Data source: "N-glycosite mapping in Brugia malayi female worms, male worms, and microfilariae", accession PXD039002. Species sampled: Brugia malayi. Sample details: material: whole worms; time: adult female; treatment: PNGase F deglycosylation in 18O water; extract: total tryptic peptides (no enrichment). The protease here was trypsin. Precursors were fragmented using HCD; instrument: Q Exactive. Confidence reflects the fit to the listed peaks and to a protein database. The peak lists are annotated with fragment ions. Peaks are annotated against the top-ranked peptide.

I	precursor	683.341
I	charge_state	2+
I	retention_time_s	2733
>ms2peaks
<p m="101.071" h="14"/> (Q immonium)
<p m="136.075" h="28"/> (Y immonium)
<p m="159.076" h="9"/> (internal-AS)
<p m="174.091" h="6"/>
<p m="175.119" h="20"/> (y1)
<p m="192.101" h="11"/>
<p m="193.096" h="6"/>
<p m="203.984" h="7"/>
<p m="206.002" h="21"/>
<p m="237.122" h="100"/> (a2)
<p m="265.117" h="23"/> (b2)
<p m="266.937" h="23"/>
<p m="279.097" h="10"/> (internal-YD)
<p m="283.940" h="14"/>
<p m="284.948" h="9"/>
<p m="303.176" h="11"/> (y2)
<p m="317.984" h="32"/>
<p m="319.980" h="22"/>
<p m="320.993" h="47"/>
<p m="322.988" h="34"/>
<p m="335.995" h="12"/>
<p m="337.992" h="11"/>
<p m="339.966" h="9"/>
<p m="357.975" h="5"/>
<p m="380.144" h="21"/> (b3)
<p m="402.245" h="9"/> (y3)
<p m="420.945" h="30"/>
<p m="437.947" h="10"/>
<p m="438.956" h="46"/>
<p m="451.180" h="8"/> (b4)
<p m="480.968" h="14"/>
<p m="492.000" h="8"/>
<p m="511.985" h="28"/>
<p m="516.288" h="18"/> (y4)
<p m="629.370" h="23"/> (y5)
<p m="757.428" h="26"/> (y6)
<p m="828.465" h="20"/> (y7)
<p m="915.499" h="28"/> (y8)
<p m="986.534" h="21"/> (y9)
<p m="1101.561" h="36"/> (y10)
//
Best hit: TYDASAQLNVQR (99%)
PTMs: none | Theoretical neutral mass: 1364.6684 Da | Backbone bonds with an ion: 10 of 11 | Organism: Brugia malayi | Precursor neutral mass: 1364.667 Da | Order not shown by the fragments: T1-Y2